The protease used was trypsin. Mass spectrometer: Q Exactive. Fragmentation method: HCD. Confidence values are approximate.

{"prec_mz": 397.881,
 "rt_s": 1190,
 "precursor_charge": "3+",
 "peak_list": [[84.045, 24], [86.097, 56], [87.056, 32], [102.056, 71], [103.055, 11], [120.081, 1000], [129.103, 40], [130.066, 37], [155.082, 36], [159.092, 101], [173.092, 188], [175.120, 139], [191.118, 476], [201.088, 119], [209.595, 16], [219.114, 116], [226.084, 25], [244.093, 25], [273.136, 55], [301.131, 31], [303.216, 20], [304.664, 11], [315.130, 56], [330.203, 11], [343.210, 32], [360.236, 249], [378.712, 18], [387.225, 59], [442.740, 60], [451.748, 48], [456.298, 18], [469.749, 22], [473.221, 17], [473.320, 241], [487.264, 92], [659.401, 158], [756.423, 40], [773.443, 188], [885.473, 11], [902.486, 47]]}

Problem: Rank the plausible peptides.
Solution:
1. AFAENWLGKR (very high, 99%)

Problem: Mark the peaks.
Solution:
84.045: Imm-E-H2O
86.097: Imm-L/I
87.056: Imm-N
102.056: Imm-E
120.081: Imm-F
159.092: Imm-W
173.092: int(AE-CO)
175.120: y1
191.118: a2
201.088: int(AE)
219.114: b2
226.084: int(EN-H2O)
244.093: int(EN)
273.136: int(NW-CO)
301.131: int(NW)
303.216: y2
315.130: int(AEN)
330.203: y5++
343.210: y3-NH3
360.236: y3
378.712: y6-NH3++
387.225: y6++
442.740: y7-H2O++
451.748: y7++
456.298: y4-NH3
473.320: y4
487.264: y8++
659.401: y5
756.423: y6-NH3
773.443: y6
902.486: y7

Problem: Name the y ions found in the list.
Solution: y1, y2, y3, y4, y5, y6, y7 and y8.

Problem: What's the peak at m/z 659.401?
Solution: Ion: y5. m/z: 659.401. Corresponds to the last 5 residues (WLGKR), charge 1+.

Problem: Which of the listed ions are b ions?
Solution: b2.

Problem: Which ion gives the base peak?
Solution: You are looking at Imm-F at m/z 120.081, which corresponds to the immonium ion of phenylalanine.